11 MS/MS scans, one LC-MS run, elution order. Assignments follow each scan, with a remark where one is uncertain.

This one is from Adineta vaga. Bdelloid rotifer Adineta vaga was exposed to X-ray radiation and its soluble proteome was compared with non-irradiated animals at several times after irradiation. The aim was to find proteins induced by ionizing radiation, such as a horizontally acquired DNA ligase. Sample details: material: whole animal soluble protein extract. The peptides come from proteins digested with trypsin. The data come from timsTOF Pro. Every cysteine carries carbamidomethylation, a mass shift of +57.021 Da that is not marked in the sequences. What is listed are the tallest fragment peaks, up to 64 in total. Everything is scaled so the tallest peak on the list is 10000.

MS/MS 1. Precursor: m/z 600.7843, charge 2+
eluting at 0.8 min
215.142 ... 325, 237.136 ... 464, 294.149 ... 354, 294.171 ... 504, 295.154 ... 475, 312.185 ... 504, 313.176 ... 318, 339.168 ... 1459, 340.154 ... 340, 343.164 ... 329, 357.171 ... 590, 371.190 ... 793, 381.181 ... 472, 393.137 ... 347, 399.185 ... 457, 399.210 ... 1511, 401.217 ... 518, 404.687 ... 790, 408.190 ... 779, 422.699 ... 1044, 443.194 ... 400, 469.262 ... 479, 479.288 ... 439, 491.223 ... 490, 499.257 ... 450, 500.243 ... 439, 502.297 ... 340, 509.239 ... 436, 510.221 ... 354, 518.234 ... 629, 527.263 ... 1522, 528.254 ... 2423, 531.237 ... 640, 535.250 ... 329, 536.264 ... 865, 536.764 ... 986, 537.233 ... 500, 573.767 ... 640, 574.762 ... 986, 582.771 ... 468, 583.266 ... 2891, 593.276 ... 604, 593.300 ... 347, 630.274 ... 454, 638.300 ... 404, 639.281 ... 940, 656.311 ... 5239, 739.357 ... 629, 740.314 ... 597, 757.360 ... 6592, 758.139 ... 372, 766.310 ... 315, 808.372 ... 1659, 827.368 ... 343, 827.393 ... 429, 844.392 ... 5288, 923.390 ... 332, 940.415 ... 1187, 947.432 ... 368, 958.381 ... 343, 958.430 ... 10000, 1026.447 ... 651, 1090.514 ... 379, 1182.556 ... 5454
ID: ELNSTQESHR - 0.99
Order not shown by the fragments: S8-H9
Identified fragments:
215.142 ... 325 <a2>, 237.136 ... 464 <?>, 294.149 ... 354 <?>, 294.171 ... 504 <?>, 295.154 ... 475 <y2-NH3>, 312.185 ... 504 <?>, 313.176 ... 318 <?>, 339.168 ... 1459 <b3-H2O>, 340.154 ... 340 <b3-NH3>, 343.164 ... 329 <?>, 357.171 ... 590 <?>, 371.190 ... 793 <?>, 381.181 ... 472 <?>, 393.137 ... 347 <?>, 399.185 ... 457 <?>, 399.210 ... 1511 <y3>, 401.217 ... 518 <?>, 404.687 ... 790 <?>, 408.190 ... 779 <?>, 422.699 ... 1044 <y7++>, 443.194 ... 400 <?>, 469.262 ... 479 <?>, 479.288 ... 439 <?>, 491.223 ... 490 <?>, 499.257 ... 450 <?>, 500.243 ... 439 <?>, 502.297 ... 340 <?>, 509.239 ... 436 <?>, 510.221 ... 354 <?>, 518.234 ... 629 <?>, 527.263 ... 1522 <y9-H2O++>, 528.254 ... 2423 <y4>, 531.237 ... 640 <?>, 535.250 ... 329 <?>, 536.264 ... 865 <y9++>, 536.764 ... 986 <y9++ iso1>, 537.233 ... 500 <?>, 573.767 ... 640 <?>, 574.762 ... 986 <?>, 582.771 ... 468 <?>, 583.266 ... 2891 <?>, 593.276 ... 604 <?>, 593.300 ... 347 <?>, 630.274 ... 454 <?>, 638.300 ... 404 <y5-H2O>, 639.281 ... 940 <y5-NH3>, 656.311 ... 5239 <y5>, 739.357 ... 629 <?>, 740.314 ... 597 <?>, 757.360 ... 6592 <y6>, 758.139 ... 372 <?>, 766.310 ... 315 <?>, 808.372 ... 1659 <?>, 827.368 ... 343 <y7-NH3>, 827.393 ... 429 <?>, 844.392 ... 5288 <y7>, 923.390 ... 332 <?>, 940.415 ... 1187 <y8-H2O>, 947.432 ... 368 <?>, 958.381 ... 343 <?>, 958.430 ... 10000 <y8>, 1026.447 ... 651 <b9>, 1090.514 ... 379 <?>, 1182.556 ... 5454 <?>

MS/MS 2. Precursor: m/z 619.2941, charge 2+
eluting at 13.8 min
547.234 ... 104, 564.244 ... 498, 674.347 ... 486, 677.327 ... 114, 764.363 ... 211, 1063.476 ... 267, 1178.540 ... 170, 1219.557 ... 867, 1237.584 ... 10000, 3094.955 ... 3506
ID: RYEDISPSDR - 0.90
From protein: Eukaryotic translation initiation factor 5A (EDS130_LOCUS34376, A0A815J280)
Protein positions: 76-85
Order not shown by the fragments: R1-D4, P7-D9
Identified fragments:
547.234 ... 104 <?>, 564.244 ... 498 <b4>, 674.347 ... 486 <y6>, 677.327 ... 114 <b5>, 764.363 ... 211 <b6>, 1063.476 ... 267 <b9>, 1178.540 ... 170 <?>, 1219.557 ... 867 <?>, 1237.584 ... 10000 <prec>, 3094.955 ... 3506 <?>

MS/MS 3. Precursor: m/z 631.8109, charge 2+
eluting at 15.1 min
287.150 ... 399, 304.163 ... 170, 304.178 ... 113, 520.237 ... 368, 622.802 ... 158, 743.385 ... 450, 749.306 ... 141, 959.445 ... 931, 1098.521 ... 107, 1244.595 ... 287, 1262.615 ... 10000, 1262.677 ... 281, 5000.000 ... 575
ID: FRPLNDSEER - 0.90
Order not shown by the fragments: F1-R2, P3-L4, N5-D6, S7-E8, E9-R10
Identified fragments:
287.150 ... 399 <b2-NH3>, 304.163 ... 170 <y2>, 304.178 ... 113 <b2>, 520.237 ... 368 <y4>, 622.802 ... 158 <prec-H2O++>, 743.385 ... 450 <b6>, 749.306 ... 141 <y6>, 959.445 ... 931 <?>, 1098.521 ... 107 <y9-NH3>, 1244.595 ... 287 <?>, 1262.615 ... 10000 <prec>, 1262.677 ... 281 <?>, 5000.000 ... 575 <?>

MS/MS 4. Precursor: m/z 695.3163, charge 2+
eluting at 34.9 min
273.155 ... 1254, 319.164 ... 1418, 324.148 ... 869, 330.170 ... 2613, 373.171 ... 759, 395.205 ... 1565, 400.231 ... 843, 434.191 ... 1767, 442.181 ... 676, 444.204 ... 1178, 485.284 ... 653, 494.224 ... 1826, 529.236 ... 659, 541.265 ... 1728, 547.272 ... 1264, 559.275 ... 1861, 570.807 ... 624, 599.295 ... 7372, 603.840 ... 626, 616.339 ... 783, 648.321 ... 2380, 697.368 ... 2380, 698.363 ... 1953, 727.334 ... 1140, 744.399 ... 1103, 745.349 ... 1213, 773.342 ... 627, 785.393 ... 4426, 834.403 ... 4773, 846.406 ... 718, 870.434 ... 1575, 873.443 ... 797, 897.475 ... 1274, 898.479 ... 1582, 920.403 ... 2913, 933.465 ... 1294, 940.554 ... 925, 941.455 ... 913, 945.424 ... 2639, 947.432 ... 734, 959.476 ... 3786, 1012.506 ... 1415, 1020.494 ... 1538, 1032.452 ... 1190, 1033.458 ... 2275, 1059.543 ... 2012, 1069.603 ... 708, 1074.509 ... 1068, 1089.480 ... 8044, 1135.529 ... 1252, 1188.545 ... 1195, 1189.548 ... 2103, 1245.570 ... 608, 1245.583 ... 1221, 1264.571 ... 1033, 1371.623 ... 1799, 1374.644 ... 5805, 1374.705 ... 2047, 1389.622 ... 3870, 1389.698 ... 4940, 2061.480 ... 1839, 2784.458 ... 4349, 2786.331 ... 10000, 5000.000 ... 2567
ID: SGGVGSCSVGFYGR - 0.99
Order not shown by the fragments: S1-G2, G10-F11, Y12-R14
Identified fragments:
273.155 ... 1254 <?>, 319.164 ... 1418 <?>, 324.148 ... 869 <?>, 330.170 ... 2613 <?>, 373.171 ... 759 <?>, 395.205 ... 1565 <y3>, 400.231 ... 843 <?>, 434.191 ... 1767 <?>, 442.181 ... 676 <?>, 444.204 ... 1178 <?>, 485.284 ... 653 <?>, 494.224 ... 1826 <?>, 529.236 ... 659 <?>, 541.265 ... 1728 <?>, 547.272 ... 1264 <?>, 559.275 ... 1861 <?>, 570.807 ... 624 <?>, 599.295 ... 7372 <y5>, 603.840 ... 626 <?>, 616.339 ... 783 <?>, 648.321 ... 2380 <?>, 697.368 ... 2380 <?>, 698.363 ... 1953 <y6>, 727.334 ... 1140 <?>, 744.399 ... 1103 <?>, 745.349 ... 1213 <?>, 773.342 ... 627 <?>, 785.393 ... 4426 <y7>, 834.403 ... 4773 <?>, 846.406 ... 718 <?>, 870.434 ... 1575 <?>, 873.443 ... 797 <?>, 897.475 ... 1274 <?>, 898.479 ... 1582 <?>, 920.403 ... 2913 <?>, 933.465 ... 1294 <?>, 940.554 ... 925 <?>, 941.455 ... 913 <?>, 945.424 ... 2639 <y8>, 947.432 ... 734 <?>, 959.476 ... 3786 <?>, 1012.506 ... 1415 <?>, 1020.494 ... 1538 <?>, 1032.452 ... 1190 <y9>, 1033.458 ... 2275 <?>, 1059.543 ... 2012 <?>, 1069.603 ... 708 <?>, 1074.509 ... 1068 <?>, 1089.480 ... 8044 <y10>, 1135.529 ... 1252 <?>, 1188.545 ... 1195 <y11>, 1189.548 ... 2103 <?>, 1245.570 ... 608 <y12>, 1245.583 ... 1221 <?>, 1264.571 ... 1033 <?>, 1371.623 ... 1799 <?>, 1374.644 ... 5805 <?>, 1374.705 ... 2047 <?>, 1389.622 ... 3870 <prec>, 1389.698 ... 4940 <?>, 2061.480 ... 1839 <?>, 2784.458 ... 4349 <?>, 2786.331 ... 10000 <?>, 5000.000 ... 2567 <?>
Probable second peptide in the scan: SLEVSEQEAIQR (2+), giving 616.339 y5, 744.399 y6, 873.443 y7, 1059.543 y9

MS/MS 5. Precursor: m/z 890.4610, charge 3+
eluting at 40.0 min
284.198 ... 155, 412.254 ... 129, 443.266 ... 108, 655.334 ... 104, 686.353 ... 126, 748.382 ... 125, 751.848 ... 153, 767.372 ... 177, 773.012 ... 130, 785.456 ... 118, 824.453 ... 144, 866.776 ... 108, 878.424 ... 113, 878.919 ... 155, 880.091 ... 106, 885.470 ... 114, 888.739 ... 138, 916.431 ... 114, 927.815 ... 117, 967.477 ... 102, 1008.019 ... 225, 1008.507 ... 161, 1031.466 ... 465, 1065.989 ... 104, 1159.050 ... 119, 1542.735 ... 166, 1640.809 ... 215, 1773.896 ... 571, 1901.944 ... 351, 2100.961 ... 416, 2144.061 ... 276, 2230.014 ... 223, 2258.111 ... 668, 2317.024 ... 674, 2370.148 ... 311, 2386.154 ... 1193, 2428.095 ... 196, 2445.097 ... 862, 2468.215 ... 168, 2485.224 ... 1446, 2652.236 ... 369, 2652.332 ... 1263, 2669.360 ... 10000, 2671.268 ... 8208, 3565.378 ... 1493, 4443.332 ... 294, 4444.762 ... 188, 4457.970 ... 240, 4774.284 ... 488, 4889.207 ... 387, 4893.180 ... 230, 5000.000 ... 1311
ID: ALVQNELQQLHQAEQDKYKEEK - 0.90
Order not shown by the fragments: Q9-D16, K17-K22
Identified fragments:
284.198 ... 155 <b3>, 412.254 ... 129 <b4>, 443.266 ... 108 <?>, 655.334 ... 104 <b6>, 686.353 ... 126 <?>, 748.382 ... 125 <?>, 751.848 ... 153 <?>, 767.372 ... 177 <?>, 773.012 ... 130 <?>, 785.456 ... 118 <?>, 824.453 ... 144 <y6>, 866.776 ... 108 <y21+++>, 878.424 ... 113 <y14-H2O++>, 878.919 ... 155 <y14-NH3++>, 880.091 ... 106 <?>, 885.470 ... 114 <?>, 888.739 ... 138 <?>, 916.431 ... 114 <?>, 927.815 ... 117 <?>, 967.477 ... 102 <?>, 1008.019 ... 225 <y16++>, 1008.507 ... 161 <?>, 1031.466 ... 465 <?>, 1065.989 ... 104 <?>, 1159.050 ... 119 <?>, 1542.735 ... 166 <?>, 1640.809 ... 215 <?>, 1773.896 ... 571 <y14>, 1901.944 ... 351 <y15>, 2100.961 ... 416 <?>, 2144.061 ... 276 <y17>, 2230.014 ... 223 <?>, 2258.111 ... 668 <y18>, 2317.024 ... 674 <?>, 2370.148 ... 311 <?>, 2386.154 ... 1193 <y19>, 2428.095 ... 196 <?>, 2445.097 ... 862 <?>, 2468.215 ... 168 <y20-NH3>, 2485.224 ... 1446 <y20>, 2652.236 ... 369 <?>, 2652.332 ... 1263 <?>, 2669.360 ... 10000 <prec>, 2671.268 ... 8208 <?>, 3565.378 ... 1493 <?>, 4443.332 ... 294 <?>, 4444.762 ... 188 <?>, 4457.970 ... 240 <?>, 4774.284 ... 488 <?>, 4889.207 ... 387 <?>, 4893.180 ... 230 <?>, 5000.000 ... 1311 <?>

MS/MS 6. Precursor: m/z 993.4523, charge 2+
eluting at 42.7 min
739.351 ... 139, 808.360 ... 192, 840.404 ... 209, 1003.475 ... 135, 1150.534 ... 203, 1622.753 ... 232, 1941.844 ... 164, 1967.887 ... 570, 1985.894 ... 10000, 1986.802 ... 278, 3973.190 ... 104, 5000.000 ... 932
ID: TFDSFTHFYTQQHNGR - 0.90
Order not shown by the fragments: T1-D3, S4-H7, Q11-R16
Identified fragments:
739.351 ... 139 <y6>, 808.360 ... 192 <?>, 840.404 ... 209 <y7>, 1003.475 ... 135 <y8>, 1150.534 ... 203 <y9>, 1622.753 ... 232 <y13>, 1941.844 ... 164 <?>, 1967.887 ... 570 <?>, 1985.894 ... 10000 <prec>, 1986.802 ... 278 <?>, 3973.190 ... 104 <?>, 5000.000 ... 932 <?>

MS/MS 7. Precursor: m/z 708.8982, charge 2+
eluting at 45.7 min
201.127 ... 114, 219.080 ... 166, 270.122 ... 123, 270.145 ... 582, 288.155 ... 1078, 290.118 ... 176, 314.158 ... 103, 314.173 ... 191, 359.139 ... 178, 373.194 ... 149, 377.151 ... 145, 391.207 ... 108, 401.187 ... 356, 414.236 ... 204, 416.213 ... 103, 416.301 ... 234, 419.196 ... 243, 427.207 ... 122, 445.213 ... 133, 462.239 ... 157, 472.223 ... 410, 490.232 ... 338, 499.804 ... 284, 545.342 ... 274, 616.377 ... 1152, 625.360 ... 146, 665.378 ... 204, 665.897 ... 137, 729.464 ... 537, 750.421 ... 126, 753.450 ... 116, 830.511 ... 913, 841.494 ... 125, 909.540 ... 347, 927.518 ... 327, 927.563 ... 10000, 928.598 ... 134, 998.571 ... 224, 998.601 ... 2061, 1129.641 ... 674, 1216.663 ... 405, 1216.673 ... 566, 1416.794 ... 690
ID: SLSMAPTIAELKR - 0.99
Order not shown by the fragments: L11-R13
Identified fragments:
201.127 ... 114 <?>, 219.080 ... 166 <int. SM>, 270.122 ... 123 <?>, 270.145 ... 582 <b3-H2O>, 288.155 ... 1078 <b3>, 290.118 ... 176 <int. SMA>, 314.158 ... 103 <?>, 314.173 ... 191 <int. IAE>, 359.139 ... 178 <?>, 373.194 ... 149 <?>, 377.151 ... 145 <?>, 391.207 ... 108 <?>, 401.187 ... 356 <b4-H2O>, 414.236 ... 204 <?>, 416.213 ... 103 <?>, 416.301 ... 234 <y3>, 419.196 ... 243 <b4>, 427.207 ... 122 <?>, 445.213 ... 133 <?>, 462.239 ... 157 <a5>, 472.223 ... 410 <b5-H2O>, 490.232 ... 338 <b5>, 499.804 ... 284 <y9++>, 545.342 ... 274 <y4>, 616.377 ... 1152 <y5>, 625.360 ... 146 <int. PTIAEL>, 665.378 ... 204 <y12++>, 665.897 ... 137 <?>, 729.464 ... 537 <y6>, 750.421 ... 126 <?>, 753.450 ... 116 <?>, 830.511 ... 913 <y7>, 841.494 ... 125 <?>, 909.540 ... 347 <?>, 927.518 ... 327 <?>, 927.563 ... 10000 <y8>, 928.598 ... 134 <?>, 998.571 ... 224 <?>, 998.601 ... 2061 <y9>, 1129.641 ... 674 <y10>, 1216.663 ... 405 <?>, 1216.673 ... 566 <y11>, 1416.794 ... 690 <prec>

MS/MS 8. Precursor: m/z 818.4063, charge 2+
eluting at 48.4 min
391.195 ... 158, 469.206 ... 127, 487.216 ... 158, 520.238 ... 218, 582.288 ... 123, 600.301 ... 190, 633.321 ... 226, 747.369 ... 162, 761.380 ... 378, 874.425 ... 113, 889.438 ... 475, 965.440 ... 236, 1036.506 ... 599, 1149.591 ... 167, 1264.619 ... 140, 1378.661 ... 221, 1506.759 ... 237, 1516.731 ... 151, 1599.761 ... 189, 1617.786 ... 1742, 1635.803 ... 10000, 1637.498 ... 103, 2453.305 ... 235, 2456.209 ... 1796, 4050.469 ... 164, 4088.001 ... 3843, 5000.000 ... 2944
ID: EKNDLFQQLESER - 0.45; else EKNDIFQQLESER - 0.45
Identified fragments, assuming the first:
391.195 ... 158 <y3>, 469.206 ... 127 <b4-H2O>, 487.216 ... 158 <b4>, 520.238 ... 218 <y4>, 582.288 ... 123 <b5-H2O>, 600.301 ... 190 <b5>, 633.321 ... 226 <y5>, 747.369 ... 162 <b6>, 761.380 ... 378 <y6>, 874.425 ... 113 <?>, 889.438 ... 475 <y7>, 965.440 ... 236 <?>, 1036.506 ... 599 <y8>, 1149.591 ... 167 <y9>, 1264.619 ... 140 <y10>, 1378.661 ... 221 <y11>, 1506.759 ... 237 <y12>, 1516.731 ... 151 <?>, 1599.761 ... 189 <?>, 1617.786 ... 1742 <?>, 1635.803 ... 10000 <prec>, 1637.498 ... 103 <?>, 2453.305 ... 235 <?>, 2456.209 ... 1796 <?>, 4050.469 ... 164 <?>, 4088.001 ... 3843 <?>, 5000.000 ... 2944 <?>

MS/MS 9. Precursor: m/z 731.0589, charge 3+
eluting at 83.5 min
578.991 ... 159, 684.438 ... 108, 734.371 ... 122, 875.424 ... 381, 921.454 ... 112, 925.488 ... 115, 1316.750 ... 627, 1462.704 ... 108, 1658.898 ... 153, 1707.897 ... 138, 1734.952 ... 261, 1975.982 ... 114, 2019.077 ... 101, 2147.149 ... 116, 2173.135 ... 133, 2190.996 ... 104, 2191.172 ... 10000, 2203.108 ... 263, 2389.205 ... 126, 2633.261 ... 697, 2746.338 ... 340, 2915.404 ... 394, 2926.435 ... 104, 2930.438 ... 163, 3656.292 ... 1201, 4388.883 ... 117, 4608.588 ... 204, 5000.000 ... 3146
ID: LLDDFRDFRPTMLSIVPR - 0.60
Identified fragments:
578.991 ... 159 <?>, 684.438 ... 108 <y6>, 734.371 ... 122 <?>, 875.424 ... 381 <b7>, 921.454 ... 112 <?>, 925.488 ... 115 <y15++>, 1316.750 ... 627 <y11>, 1462.704 ... 108 <?>, 1658.898 ... 153 <?>, 1707.897 ... 138 <?>, 1734.952 ... 261 <y14>, 1975.982 ... 114 <?>, 2019.077 ... 101 <?>, 2147.149 ... 116 <?>, 2173.135 ... 133 <?>, 2190.996 ... 104 <?>, 2191.172 ... 10000 <prec>, 2203.108 ... 263 <?>, 2389.205 ... 126 <?>, 2633.261 ... 697 <?>, 2746.338 ... 340 <?>, 2915.404 ... 394 <?>, 2926.435 ... 104 <?>, 2930.438 ... 163 <?>, 3656.292 ... 1201 <?>, 4388.883 ... 117 <?>, 4608.588 ... 204 <?>, 5000.000 ... 3146 <?>

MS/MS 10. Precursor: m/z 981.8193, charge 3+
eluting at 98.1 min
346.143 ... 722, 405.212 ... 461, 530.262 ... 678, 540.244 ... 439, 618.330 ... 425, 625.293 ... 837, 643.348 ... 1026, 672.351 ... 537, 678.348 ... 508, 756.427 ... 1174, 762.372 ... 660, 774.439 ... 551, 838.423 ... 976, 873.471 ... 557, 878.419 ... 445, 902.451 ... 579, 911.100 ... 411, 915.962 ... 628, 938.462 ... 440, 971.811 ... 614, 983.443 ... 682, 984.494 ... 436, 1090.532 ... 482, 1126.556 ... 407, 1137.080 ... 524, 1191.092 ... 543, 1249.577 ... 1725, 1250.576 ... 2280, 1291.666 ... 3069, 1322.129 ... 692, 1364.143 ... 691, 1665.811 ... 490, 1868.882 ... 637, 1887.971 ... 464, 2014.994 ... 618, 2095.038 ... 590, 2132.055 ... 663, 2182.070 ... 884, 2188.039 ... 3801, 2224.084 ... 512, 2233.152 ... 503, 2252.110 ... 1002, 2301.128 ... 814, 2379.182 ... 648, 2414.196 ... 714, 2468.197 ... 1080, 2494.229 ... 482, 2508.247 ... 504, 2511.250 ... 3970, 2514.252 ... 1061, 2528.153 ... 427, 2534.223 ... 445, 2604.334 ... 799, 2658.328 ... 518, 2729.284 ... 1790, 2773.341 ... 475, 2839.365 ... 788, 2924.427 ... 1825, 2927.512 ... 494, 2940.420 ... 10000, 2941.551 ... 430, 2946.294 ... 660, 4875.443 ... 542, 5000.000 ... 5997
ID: GLDFPLIGYVINYDLPDTSDFYIHR - 0.90
Order not shown by the fragments: G1-L2, G8-Y9, N12-L15, P16-R25
Identified fragments:
346.143 ... 722 <?>, 405.212 ... 461 <?>, 530.262 ... 678 <b5>, 540.244 ... 439 <?>, 618.330 ... 425 <?>, 625.293 ... 837 <?>, 643.348 ... 1026 <b6>, 672.351 ... 537 <?>, 678.348 ... 508 <?>, 756.427 ... 1174 <b7>, 762.372 ... 660 <?>, 774.439 ... 551 <?>, 838.423 ... 976 <?>, 873.471 ... 557 <?>, 878.419 ... 445 <y14++>, 902.451 ... 579 <?>, 911.100 ... 411 <?>, 915.962 ... 628 <?>, 938.462 ... 440 <?>, 971.811 ... 614 <?>, 983.443 ... 682 <?>, 984.494 ... 436 <y16++>, 1090.532 ... 482 <?>, 1126.556 ... 407 <?>, 1137.080 ... 524 <?>, 1191.092 ... 543 <?>, 1249.577 ... 1725 <?>, 1250.576 ... 2280 <y10>, 1291.666 ... 3069 <?>, 1322.129 ... 692 <?>, 1364.143 ... 691 <?>, 1665.811 ... 490 <?>, 1868.882 ... 637 <y15>, 1887.971 ... 464 <b17-H2O>, 2014.994 ... 618 <?>, 2095.038 ... 590 <?>, 2132.055 ... 663 <?>, 2182.070 ... 884 <?>, 2188.039 ... 3801 <y18>, 2224.084 ... 512 <?>, 2233.152 ... 503 <?>, 2252.110 ... 1002 <?>, 2301.128 ... 814 <y19>, 2379.182 ... 648 <?>, 2414.196 ... 714 <y20>, 2468.197 ... 1080 <?>, 2494.229 ... 482 <y21-NH3>, 2508.247 ... 504 <?>, 2511.250 ... 3970 <y21>, 2514.252 ... 1061 <?>, 2528.153 ... 427 <?>, 2534.223 ... 445 <?>, 2604.334 ... 799 <?>, 2658.328 ... 518 <y22>, 2729.284 ... 1790 <?>, 2773.341 ... 475 <y23>, 2839.365 ... 788 <?>, 2924.427 ... 1825 <?>, 2927.512 ... 494 <?>, 2940.420 ... 10000 <?>, 2941.551 ... 430 <?>, 2946.294 ... 660 <?>, 4875.443 ... 542 <?>, 5000.000 ... 5997 <?>

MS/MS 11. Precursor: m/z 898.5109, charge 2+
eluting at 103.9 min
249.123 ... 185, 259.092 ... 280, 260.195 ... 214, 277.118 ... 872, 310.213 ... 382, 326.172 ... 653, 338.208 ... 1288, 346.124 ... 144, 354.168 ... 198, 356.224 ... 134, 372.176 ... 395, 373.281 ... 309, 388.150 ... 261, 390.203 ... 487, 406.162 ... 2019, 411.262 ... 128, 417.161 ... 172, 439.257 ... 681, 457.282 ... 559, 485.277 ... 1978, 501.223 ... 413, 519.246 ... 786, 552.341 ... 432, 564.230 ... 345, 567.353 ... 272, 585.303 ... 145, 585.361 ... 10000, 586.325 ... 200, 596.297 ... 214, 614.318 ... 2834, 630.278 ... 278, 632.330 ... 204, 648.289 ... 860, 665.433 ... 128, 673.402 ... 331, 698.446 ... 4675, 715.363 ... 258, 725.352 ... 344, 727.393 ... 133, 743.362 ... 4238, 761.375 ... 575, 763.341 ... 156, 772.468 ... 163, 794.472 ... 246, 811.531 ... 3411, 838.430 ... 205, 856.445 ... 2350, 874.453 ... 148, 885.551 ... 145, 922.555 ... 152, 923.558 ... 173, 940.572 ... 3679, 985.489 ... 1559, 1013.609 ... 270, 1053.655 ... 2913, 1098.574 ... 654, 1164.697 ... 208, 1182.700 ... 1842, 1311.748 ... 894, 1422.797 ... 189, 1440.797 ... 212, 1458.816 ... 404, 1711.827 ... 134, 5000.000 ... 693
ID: [Gln->pyro-Glu]-QLIFEEIEIIPDLLK - 0.99
Order not shown by the fragments: Q1-I3, P11-D12, L14-K15
Identified fragments:
249.123 ... 185 <int. FE-CO>, 259.092 ... 280 <int. EE>, 260.195 ... 214 <y2>, 277.118 ... 872 <int. FE>, 310.213 ... 382 <a3>, 326.172 ... 653 <int. IPD>, 338.208 ... 1288 <b3>, 346.124 ... 144 <?>, 354.168 ... 198 <int. EEI-H2O>, 356.224 ... 134 <?>, 372.176 ... 395 <int. EEI>, 373.281 ... 309 <y3>, 388.150 ... 261 <int. FEE-H2O>, 390.203 ... 487 <int. IFE>, 406.162 ... 2019 <int. FEE>, 411.262 ... 128 <?>, 417.161 ... 172 <?>, 439.257 ... 681 <int. IIPD>, 457.282 ... 559 <a4>, 485.277 ... 1978 <b4>, 501.223 ... 413 <int. EEIE>, 519.246 ... 786 <int. IFEE>, 552.341 ... 432 <?>, 564.230 ... 345 <?>, 567.353 ... 272 <y5-H2O>, 585.303 ... 145 <?>, 585.361 ... 10000 <y5>, 586.325 ... 200 <a5>, 596.297 ... 214 <?>, 614.318 ... 2834 <b5>, 630.278 ... 278 <?>, 632.330 ... 204 <?>, 648.289 ... 860 <?>, 665.433 ... 128 <?>, 673.402 ... 331 <?>, 698.446 ... 4675 <y6>, 715.363 ... 258 <a6>, 725.352 ... 344 <b6-H2O>, 727.393 ... 133 <?>, 743.362 ... 4238 <b6>, 761.375 ... 575 <?>, 763.341 ... 156 <?>, 772.468 ... 163 <?>, 794.472 ... 246 <?>, 811.531 ... 3411 <y7>, 838.430 ... 205 <b7-H2O>, 856.445 ... 2350 <b7>, 874.453 ... 148 <?>, 885.551 ... 145 <?>, 922.555 ... 152 <y8-H2O>, 923.558 ... 173 <y8-H2O iso1>, 940.572 ... 3679 <y8>, 985.489 ... 1559 <b8>, 1013.609 ... 270 <?>, 1053.655 ... 2913 <y9>, 1098.574 ... 654 <b9>, 1164.697 ... 208 <y10-H2O>, 1182.700 ... 1842 <y10>, 1311.748 ... 894 <y11>, 1422.797 ... 189 <?>, 1440.797 ... 212 <y12-H2O>, 1458.816 ... 404 <y12>, 1711.827 ... 134 <?>, 5000.000 ... 693 <?>